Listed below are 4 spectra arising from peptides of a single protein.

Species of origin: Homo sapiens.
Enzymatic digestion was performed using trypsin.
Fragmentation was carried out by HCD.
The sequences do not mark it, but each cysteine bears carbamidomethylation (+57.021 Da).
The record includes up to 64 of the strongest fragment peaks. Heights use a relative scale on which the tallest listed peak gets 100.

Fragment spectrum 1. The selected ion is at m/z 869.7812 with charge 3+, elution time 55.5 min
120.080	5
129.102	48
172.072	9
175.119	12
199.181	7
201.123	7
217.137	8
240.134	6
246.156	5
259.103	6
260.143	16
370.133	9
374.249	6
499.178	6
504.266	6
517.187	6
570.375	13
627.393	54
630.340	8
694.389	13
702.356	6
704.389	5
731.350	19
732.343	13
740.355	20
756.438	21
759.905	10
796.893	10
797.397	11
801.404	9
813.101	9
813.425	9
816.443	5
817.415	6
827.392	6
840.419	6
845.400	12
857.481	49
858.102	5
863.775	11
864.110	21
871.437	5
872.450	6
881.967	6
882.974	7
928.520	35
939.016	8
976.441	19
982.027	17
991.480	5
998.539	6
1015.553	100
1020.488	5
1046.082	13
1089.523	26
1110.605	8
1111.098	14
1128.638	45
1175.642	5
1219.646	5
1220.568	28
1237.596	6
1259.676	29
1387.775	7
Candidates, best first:
1. GNSEEKSLMIMKMISATEGPVKAR | 0.99
Peak labels:
y1	175.119
y2	246.156
y3	374.249
y5	570.375
y6	627.393
y7	756.438
y8	857.481
y9	928.520
y10	1015.553
y11	1128.638
y12	1259.676
y12 2+	630.340
y13	1387.775
y13 2+	694.389
y14 2+	759.905
y15 2+	816.443
y16 2+	881.967
y18 2+	982.027
y19 2+	1046.082
y20 2+	1110.605
b2	172.072
b3	259.103
b5	517.187
b8	845.400
b9	976.441
b10	1089.523
b11	1220.568
b13 2+	740.355
b14 2+	796.893
b15 2+	840.419
y10-NH3	998.539
b4-H2O	370.133
b5-H2O	499.178
b8-H2O	827.392
b13-H2O 2+	731.350
parent-H2O 3+	863.775
parent-NH3 3+	864.110
internal-SL	201.123
internal-MK	260.143
internal-MIMK	504.266
b14 2+ isotope	797.397
y20 2+ isotope	1111.098

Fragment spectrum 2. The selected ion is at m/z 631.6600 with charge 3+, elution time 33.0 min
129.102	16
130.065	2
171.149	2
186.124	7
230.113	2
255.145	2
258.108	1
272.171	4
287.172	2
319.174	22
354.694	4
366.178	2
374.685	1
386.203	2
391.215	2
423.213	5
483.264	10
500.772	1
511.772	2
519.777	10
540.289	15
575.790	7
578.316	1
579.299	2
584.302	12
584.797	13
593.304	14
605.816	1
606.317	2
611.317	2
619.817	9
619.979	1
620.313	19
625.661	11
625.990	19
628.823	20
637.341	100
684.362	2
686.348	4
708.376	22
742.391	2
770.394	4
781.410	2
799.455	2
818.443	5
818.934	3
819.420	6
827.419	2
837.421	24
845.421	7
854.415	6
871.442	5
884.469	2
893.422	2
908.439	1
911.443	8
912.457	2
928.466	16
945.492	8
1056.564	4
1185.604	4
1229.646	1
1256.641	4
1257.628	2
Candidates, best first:
1. QELRGWTGKEAPGPNPR | 0.99
Peak labels:
y2	272.171
y4	483.264
y5	540.289
y6	637.341
y6 2+	319.174
y7	708.376
y7 2+	354.694
y8	837.421
y10 2+	511.772
y15 2+	818.443
b2	258.108
b6	770.394
b7	871.442
b8	928.466
b9	1056.564
b10	1185.604
b10 2+	593.304
b11	1256.641
b11 2+	628.823
y2-NH3	255.145
y6-NH3	620.313
y8-H2O	819.420
b7-NH3	854.415
b8-NH3	911.443
b9-H2O 2+	519.777
b10-H2O 2+	584.302
b10-NH3 2+	584.797
b11-H2O 2+	619.817
a2	230.113
parent-H2O 3+	625.661
parent-NH3 3+	625.990
internal-GK	186.124
internal-TGK	287.172
internal-PGPN	366.178
internal-GKEA	386.203

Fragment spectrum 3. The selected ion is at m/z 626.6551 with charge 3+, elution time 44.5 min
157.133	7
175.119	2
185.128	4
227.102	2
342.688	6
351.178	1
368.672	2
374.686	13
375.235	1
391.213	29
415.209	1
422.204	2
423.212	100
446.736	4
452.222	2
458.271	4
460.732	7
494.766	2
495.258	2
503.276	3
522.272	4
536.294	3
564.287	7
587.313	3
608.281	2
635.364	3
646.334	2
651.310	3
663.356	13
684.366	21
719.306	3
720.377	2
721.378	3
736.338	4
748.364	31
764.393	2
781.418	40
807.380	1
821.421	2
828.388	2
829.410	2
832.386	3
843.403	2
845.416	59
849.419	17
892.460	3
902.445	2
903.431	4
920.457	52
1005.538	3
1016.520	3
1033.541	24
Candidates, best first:
1. ALQNHVGEALPPEM(ox)VTR | 0.99
Peak labels:
y1	175.119
y3	375.235
y4	522.272
y5	651.310
y6	748.364
y6 2+	374.686
y7	845.416
y7 2+	423.212
b2	185.128
b5	564.287
b6	663.356
b7	720.377
b8	849.419
b9	920.457
b9 2+	460.732
b10	1033.541
y4-CH4SO	458.271
y5-CH4SO	587.313
y6-CH4SO	684.366
y6-CH4SO 2+	342.688
y7-CH4SO	781.418
y7-NH3	828.388
y7-CH4SO 2+	391.213
b6-NH3	646.334
b8-NH3	832.386
b9-H2O	902.445
b9-NH3	903.431
b9-NH3 2+	452.222
b10-NH3	1016.520
a2	157.133
a5	536.294
a6	635.364
a8	821.421
a9	892.460
internal-PE	227.102
internal-NHV	351.178

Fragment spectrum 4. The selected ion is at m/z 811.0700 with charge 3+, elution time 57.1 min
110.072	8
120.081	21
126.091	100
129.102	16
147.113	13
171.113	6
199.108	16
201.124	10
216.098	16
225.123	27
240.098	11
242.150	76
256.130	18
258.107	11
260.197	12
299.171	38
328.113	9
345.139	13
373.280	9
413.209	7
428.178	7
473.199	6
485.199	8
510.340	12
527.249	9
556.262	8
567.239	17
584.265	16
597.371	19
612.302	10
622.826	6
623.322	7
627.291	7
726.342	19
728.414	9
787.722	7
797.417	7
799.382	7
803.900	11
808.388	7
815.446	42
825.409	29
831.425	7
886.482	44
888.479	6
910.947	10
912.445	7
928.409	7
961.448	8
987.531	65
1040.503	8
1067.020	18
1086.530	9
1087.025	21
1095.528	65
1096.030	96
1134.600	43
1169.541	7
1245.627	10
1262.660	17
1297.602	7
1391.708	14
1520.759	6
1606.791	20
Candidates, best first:
1. (ac)-AKGPSENVSQEQFTASMSHLLK | 0.99
Peak labels:
y1	147.113
y2	260.197
y3	373.280
y4	510.340
y5	597.371
y6	728.414
y7	815.446
y8	886.482
y9	987.531
y10	1134.600
y11	1262.660
y12	1391.708
y14	1606.791
y14 2+	803.900
y19 2+	1067.020
y20 2+	1095.528
b2	242.150
b3	299.171
b6	612.302
b7	726.342
b8	825.409
b8 2+	413.209
b9	912.445
b10	1040.503
b11	1169.541
b12	1297.602
y1-H2O	129.102
y11-NH3	1245.627
y11-H2O 2+	622.826
y11-NH3 2+	623.322
y20-H2O 2+	1086.530
y20-NH3 2+	1087.025
b2-NH3	225.123
b8-NH3	808.388
a8	797.417
internal-SQ	216.098
internal-QE-H2O	240.098
internal-QE	258.107
internal-SQE	345.139
internal-PSEN	428.178
internal-SQEQ	473.199
internal-PSENV	527.249
immonium H	110.072
immonium F	120.081
y20 2+ isotope	1096.030

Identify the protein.
MTOR-associated protein MEAK7 (MEAK7, Q6P9B6).

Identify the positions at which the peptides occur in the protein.
ALQNHVGEALPPEMVTR (49-65), AKGPSENVSQEQFTASMSHLLK (79-100), GNSEEKSLMIMKMISATEGPVKAR (101-124), QELRGWTGKEAPGPNPR (145-161).

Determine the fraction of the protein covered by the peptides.
The peptides cover 80 of the 456 residues, i.e. 18%.